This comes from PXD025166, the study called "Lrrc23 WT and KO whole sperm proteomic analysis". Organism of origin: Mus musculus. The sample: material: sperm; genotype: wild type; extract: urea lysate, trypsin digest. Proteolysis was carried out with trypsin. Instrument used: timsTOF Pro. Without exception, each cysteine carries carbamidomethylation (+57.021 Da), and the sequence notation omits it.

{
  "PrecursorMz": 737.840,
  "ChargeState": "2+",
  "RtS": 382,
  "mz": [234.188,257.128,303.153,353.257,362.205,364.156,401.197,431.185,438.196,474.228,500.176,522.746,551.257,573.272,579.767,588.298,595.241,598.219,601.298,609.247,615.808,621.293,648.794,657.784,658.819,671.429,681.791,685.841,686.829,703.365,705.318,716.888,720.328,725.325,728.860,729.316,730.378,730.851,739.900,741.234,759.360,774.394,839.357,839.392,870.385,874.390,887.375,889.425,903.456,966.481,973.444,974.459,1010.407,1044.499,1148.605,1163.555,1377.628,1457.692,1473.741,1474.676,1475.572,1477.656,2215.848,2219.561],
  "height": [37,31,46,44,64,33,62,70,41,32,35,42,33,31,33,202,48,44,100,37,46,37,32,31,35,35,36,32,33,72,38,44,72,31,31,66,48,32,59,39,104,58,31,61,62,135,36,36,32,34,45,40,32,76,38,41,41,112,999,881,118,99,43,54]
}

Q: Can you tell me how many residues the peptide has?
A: Its length is 14 residues.

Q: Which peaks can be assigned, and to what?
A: {"y3+ +TNK": 362.205, "y5+ +PE": 588.298, "y7+ +GN": 759.360, "y8+ +D": 874.390, "y9+ +V": 973.444, "y10+ +A": 1044.499, "y10++": 522.746, "y13+ +GFE": 1377.628, "b4+": 431.185, "b6+ +AV": 601.298, "b9+ +DGN": 887.375, "y4-NH3+": 474.228, "precursor+": 1474.676}

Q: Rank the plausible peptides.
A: PGFEAVDGNPETNK
Reliability: firm, 99%